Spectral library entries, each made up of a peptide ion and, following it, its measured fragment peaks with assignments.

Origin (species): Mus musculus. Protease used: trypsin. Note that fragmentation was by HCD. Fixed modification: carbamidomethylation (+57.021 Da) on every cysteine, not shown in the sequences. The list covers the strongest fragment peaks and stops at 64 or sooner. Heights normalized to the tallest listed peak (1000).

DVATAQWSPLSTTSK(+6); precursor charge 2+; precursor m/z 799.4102
101.071;219 = Imm-Q
104.053;77
110.071;128
120.081;92
129.066;62
129.102;236
135.122;148 = y(1)-H2O
136.075;92
145.097;178 = AT-CO internal
153.132;73 = y(1)
155.081;141 = AT-H2O internal
159.091;129 = Imm-W
169.097;64
173.092;383 = AT internal
183.149;74
187.107;944 = a(2)
200.103;156 = AQ internal
204.134;77
212.103;118
215.102;987 = b(2)
226.118;188
231.112;80
240.165;145 = y(2)
241.118;88
247.110;348
248.139;109
254.149;63
258.123;68
280.165;80 = SPL-H2O internal
286.139;484 = b(3)
298.176;89 = SPL internal
301.150;113 = TAQ internal
305.560;96
315.146;84 = QW internal
325.186;133
341.144;63
341.212;174 = y(3)
354.177;77
369.176;541 = b(4)-H2O
372.187;66 = ATAQ internal
387.186;225 = b(4)
412.217;73
419.224;88
440.213;396 = b(5)-H2O
442.259;231 = y(4)
458.224;71 = b(5)
472.258;166
473.260;197
529.292;329 = y(5)
561.797;113 = y(10)-H2O(2+)
569.289;76
605.288;77
667.300;63
706.332;129
721.419;73 = y(7)-H2O
739.428;1000 = y(7)
808.448;89 = y(8)-H2O
819.419;80
826.459;883 = y(8)
1012.539;668 = y(9)
1123.572;252 = y(10)-NH3
1140.593;176 = y(10)
1211.638;202 = y(11)
1312.679;75 = y(12)
Match probability: 99%

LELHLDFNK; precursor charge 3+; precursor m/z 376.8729
102.055;92 = Imm-E
110.067;32
110.072;753 = Imm-H
120.081;464 = Imm-F
129.102;1000 = y(1)-H2O
130.086;294 = y(1)-NH3
135.122;65
143.118;136
147.113;322 = y(1)
166.061;103
173.128;70
178.133;65
188.071;176
189.074;199
197.128;112
205.097;141
206.100;144
208.108;32
209.092;34
215.139;501 = a(2)
217.136;33
218.140;40
223.156;182 = LH-CO internal
226.118;384
229.117;61 = LD internal
234.124;156 = FN-CO internal
235.107;66
243.133;79 = b(2)
244.128;115 = y(2)-NH3
251.150;482 = LH internal
261.155;177 = y(2)
262.118;79 = FN internal
263.139;78
303.698;73
305.569;246
331.242;33
334.186;82
359.238;88
362.182;371 = ELH-H2O internal
364.234;36 = LHL internal
366.177;141 = HLD internal
378.687;39 = y(6)-NH3(2+)
380.192;329 = ELH internal
387.200;513 = y(6)(2+)
391.196;67 = y(3)-NH3
408.224;265 = y(3)
443.742;95 = y(7)(2+)
447.270;37
475.265;34 = b(4)-H2O
479.260;37 = LHLD internal
493.277;33 = b(4)
499.258;211 = y(8)-H2O(2+)
513.246;71 = HLDF internal
523.250;266 = y(4)
590.292;268
608.303;114
627.287;59
628.273;91
636.334;374 = y(5)
645.299;32
737.357;40
755.374;38
773.395;163 = y(6)
852.385;32
Match probability: 99%

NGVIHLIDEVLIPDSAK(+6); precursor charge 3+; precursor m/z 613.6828
102.055;83 = Imm-E
110.071;115 = Imm-H
112.051;30
120.081;92
129.102;46
135.122;65 = y(1)-H2O
136.106;23 = y(1)-NH3
144.076;35 = a(2)
153.133;72 = y(1)
172.071;84 = b(2)
183.149;24
185.164;39 = VI-CO internal
199.180;105 = LI-CO internal
201.123;58 = ID-CO internal
213.087;62 = PD internal
213.159;34 = VI internal
223.154;30 = IH-CO internal
224.169;32 = y(2)
226.118;29
227.174;35 = LI internal
229.118;34 = ID internal
235.107;37
245.076;80 = DE internal
251.150;92 = IH internal
262.143;73 = y(5)(2+)
263.139;32
271.139;94 = b(3)
279.097;25
300.119;98 = PDS internal
305.570;116
311.201;232 = y(3)
344.144;41 = DEV internal
353.144;52
364.233;57 = IHL internal
371.155;92 = PDSA internal
389.165;30
426.228;56 = y(4)
479.260;40 = HLID internal
496.262;32 = b(9)(2+)
504.256;40 = b(5)-NH3
505.271;73 = y(5)-H2O
521.281;77 = b(5)
523.281;1000 = y(5)
592.342;27
606.371;37 = a(6)
608.301;41
617.338;30 = b(6)-NH3
618.350;26 = y(6)-H2O
634.365;125 = b(6)
636.364;286 = y(6)
707.372;23
721.388;37
747.450;80 = b(7)
749.448;189 = y(7)
820.451;25
848.514;32 = y(8)
852.377;27
862.476;92 = b(8)
963.528;28 = a(9)
974.496;37 = b(9)-NH3
991.517;244 = b(9)
1073.562;27 = b(10)-NH3
1090.585;150 = b(10)
1203.668;39 = b(11)
Match probability: 99%